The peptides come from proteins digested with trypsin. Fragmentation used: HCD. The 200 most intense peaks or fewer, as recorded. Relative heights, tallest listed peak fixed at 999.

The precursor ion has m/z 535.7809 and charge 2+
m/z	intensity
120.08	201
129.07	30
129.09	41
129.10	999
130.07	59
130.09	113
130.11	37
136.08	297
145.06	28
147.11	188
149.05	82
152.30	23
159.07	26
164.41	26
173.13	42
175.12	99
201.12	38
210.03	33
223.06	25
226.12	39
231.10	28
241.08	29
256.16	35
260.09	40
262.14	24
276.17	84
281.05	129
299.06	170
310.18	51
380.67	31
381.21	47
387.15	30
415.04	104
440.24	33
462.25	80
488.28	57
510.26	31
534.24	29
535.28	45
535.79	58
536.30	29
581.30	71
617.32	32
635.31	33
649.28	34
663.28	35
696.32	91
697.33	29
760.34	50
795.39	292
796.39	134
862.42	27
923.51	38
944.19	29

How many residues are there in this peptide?
The peptide has 9 residues.

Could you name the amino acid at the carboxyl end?
The residue is lysine (K).

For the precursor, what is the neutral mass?
In daltons, 1069.547, from (m/z − 1.00728) × 2.

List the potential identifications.
FKVDAEAYK (0.99)

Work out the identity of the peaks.
120.08,immonium F
129.10,y1-H2O+
130.09,y1-NH3+
130.11,y1-H2O+ M+1
136.08,immonium Y
147.11,y1+
276.17,b2+
310.18,y2+
381.21,y3+
387.15,DAEA internal
462.25,y8++
510.26,y4+
581.30,y5+
696.32,y6+
697.33,y6+ M+1
795.39,y7+
796.39,y7+ M+1

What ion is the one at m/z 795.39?
m/z 795.39: y7+, the last 7 residues (VDAEAYK), charge 1+.

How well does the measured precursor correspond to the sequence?
Theory gives m/z 535.7795; the error is then +2.6 ppm.

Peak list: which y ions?
y1, y2, y3, y4, y5, y6, y7 and y8.